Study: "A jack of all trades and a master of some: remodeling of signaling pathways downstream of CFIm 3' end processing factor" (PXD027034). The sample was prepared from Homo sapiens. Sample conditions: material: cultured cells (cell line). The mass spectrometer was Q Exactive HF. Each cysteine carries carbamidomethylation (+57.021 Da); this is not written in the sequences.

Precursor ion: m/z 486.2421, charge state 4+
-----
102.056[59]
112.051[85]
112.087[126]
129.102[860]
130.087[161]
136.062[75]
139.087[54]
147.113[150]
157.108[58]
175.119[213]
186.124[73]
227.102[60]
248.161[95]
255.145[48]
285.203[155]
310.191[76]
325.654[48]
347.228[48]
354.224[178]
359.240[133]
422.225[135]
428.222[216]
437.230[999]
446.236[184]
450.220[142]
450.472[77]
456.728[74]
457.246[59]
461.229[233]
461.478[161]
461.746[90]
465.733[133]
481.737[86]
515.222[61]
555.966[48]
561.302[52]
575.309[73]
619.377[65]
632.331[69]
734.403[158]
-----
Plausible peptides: unassigned
Measured neutral mass: 1940.939 Da